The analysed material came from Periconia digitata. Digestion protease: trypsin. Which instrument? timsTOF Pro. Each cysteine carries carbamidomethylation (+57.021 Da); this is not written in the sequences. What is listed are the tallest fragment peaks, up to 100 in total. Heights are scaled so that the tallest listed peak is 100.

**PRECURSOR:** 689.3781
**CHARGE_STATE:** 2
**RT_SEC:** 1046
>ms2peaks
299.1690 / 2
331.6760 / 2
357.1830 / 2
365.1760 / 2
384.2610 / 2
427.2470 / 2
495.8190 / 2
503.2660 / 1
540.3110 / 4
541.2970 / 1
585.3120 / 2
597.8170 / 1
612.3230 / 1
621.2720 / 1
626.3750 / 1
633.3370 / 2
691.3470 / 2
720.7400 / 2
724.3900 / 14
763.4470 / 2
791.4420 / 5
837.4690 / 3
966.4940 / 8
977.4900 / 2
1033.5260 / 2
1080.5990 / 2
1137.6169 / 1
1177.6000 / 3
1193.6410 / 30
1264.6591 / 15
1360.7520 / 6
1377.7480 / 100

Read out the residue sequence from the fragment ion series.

A precursor at m/z 689.3781 with charge 2+ means a neutral mass of 1376.742 Da.

In the y series, reading runs from the C-terminus and begins at water plus a proton (19.018):
y? 724.3900: +705.3722 = a gap, left open
y? 837.4690: +113.0790 = L/I
y? 966.4940: +129.0250 = E
y? 1193.6410: +227.1470 = a gap that fits A + R, or K + V (order open)
y? 1264.6591: +71.0181 = A
Remainder from the last y ion to MH+: 113.09 = L/I

Beginning at a proton (1.007), read the b ions from the N-terminus:
b? 299.1690: +298.1617 = a gap, left open
b? 541.2970: +242.1280 = a gap that fits E + L/I, or K + N (order open)
b? 791.4420: +250.1450 = a gap that fits H + L/I (order open)
b? 1033.5260: +242.0840 = a gap that fits N + Q (order open)
From the end of the b ladder to the whole peptide (MH+, less water): 326.21 = a gap, left open

b 299.1690 plus y 1193.6410 differs from the neutral mass plus two protons by 114.05 = a gap consistent with N, or G + G
b 299.1690 plus y 966.4940 differs from the neutral mass plus two protons by 113.09 = L/I
b 791.4420 plus y 724.3900 differs from the neutral mass plus two protons by 137.08 = H

These steps get as far as LA(114.05 Da)LELH(242.0840 Da)(326.21 Da), leaving the gaps open. Any L could be I.

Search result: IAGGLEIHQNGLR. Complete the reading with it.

GG weighs 114.043, for the gap of 114.05.
QN weighs 242.102, for the gap of 242.0840.
GLR weighs 326.207, for the gap of 326.21.
Total: 1376.752 Da calculated, 1376.742 Da from the precursor.

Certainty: 99%
Explained peaks:
* 724.3900 = y6
* 837.4690 = y7
* 966.4940 = y8
* 540.3110 = y9^2
* 1193.6410 = y11
* 1264.6591 = y12
* 299.1690 = b4
* 541.2970 = b6
* 791.4420 = b8
* 1033.5260 = b10
* 763.4470 = a8